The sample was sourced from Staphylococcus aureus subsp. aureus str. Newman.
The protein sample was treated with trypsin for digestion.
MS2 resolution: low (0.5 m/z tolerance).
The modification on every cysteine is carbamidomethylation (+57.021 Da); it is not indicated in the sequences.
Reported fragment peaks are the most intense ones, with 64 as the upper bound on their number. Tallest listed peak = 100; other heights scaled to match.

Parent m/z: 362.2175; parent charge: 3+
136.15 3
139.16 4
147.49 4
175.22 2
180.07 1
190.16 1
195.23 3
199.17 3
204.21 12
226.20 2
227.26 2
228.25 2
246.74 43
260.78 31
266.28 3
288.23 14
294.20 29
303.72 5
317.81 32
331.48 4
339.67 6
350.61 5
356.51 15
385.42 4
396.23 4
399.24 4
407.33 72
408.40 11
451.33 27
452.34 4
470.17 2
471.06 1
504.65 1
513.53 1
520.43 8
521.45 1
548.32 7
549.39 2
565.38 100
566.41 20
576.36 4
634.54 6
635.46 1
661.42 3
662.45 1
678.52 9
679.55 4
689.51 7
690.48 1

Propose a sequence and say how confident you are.
RHLLNYLR (0.99)

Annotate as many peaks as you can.
136.15	immonium Y
175.22	y1
204.21	b3^2
226.20	y3^2
260.78	b4^2
266.28	a2
288.23	y2
294.20	b2
317.81	b5^2
339.67	y5^2
356.51	precursor-H2O^3
396.23	y6^2
399.24	b6^2
407.33	b3
408.40	b3 iso1
451.33	y3
452.34	y3 iso1
520.43	b4
521.45	b4 iso1
548.32	y4-NH3
549.39	y4-NH3 iso1
565.38	y4
566.41	y4 iso1
634.54	b5
635.46	b5 iso1
661.42	y5-NH3
662.45	y5-NH3 iso1
678.52	y5
679.55	y5 iso1

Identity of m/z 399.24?
m/z 399.24 is b6^2: the first 6 residues (RHLLNY), charge 2+.

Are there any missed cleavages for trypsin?
1, C-terminal to R1.